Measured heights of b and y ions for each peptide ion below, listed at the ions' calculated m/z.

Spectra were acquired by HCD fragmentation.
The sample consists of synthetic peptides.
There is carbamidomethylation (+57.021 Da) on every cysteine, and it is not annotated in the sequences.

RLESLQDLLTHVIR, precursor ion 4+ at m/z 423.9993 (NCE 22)
175.1190  30 = y1; 262.6688  36 = y4++; 270.1924  41 = b2; 284.5202  9 = y7+++; 288.2030  35 = y2
300.1792  41 = b5++; 313.1927  106 = y5++; 322.8625  12 = y8+++; 364.2085  29 = b6++; 365.5487  69 = y9+++
369.7347  208 = y6++; 387.2714  47 = y3; 399.2350  121 = b3; 403.2434  29 = y10+++; 421.7220  18 = b7++
426.2767  190 = y7++; 469.2648  74 = b12+++; 483.7902  999 = y8++; 486.2671  970 = b4; 524.3303  109 = y4
547.8195  609 = y9++; 599.3511  456 = b5; 604.3615  29 = y10++; 625.3780  181 = y5; 647.8775  14 = y11++
727.4097  17 = b6; 738.4621  75 = y6; 842.4366  31 = b7; 851.5461  21 = y7; 966.5731  8 = y8

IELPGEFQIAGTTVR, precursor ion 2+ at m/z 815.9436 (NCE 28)
175.1190  13 = y1; 243.1339  292 = b2; 274.1874  4 = y2; 356.2180  56 = b3; 375.2350  14 = y3
453.2708  4 = b4; 476.2827  9 = y4; 496.7798  1 = y9++; 510.2922  4 = b5; 533.3042  66 = y5
561.3011  1 = y10++; 604.3413  112 = y6; 638.3383  999 = y12++; 639.3348  20 = b6; 694.8802  318 = y13++
717.4254  68 = y7; 759.4016  1 = y14++; 786.4033  10 = b7; 845.4839  68 = y8; 914.4618  13 = b8
992.5524  88 = y9; 1027.5459  8 = b9; 1098.5830  6 = b10; 1121.5950  20 = y10; 1178.6165  53 = y11
1275.6692  257 = y12; 1388.7533  20 = y13; 1517.7958  1 = y14

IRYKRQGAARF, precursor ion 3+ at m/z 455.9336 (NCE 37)
166.0863  256 = y1; 270.1924  223 = b2; 359.2296  315 = b5++; 464.2616  182 = y4; 521.2831  797 = y5
522.8067  472 = b9++; 548.8041  999 = y9++; 561.3508  325 = b4; 649.3416  389 = y6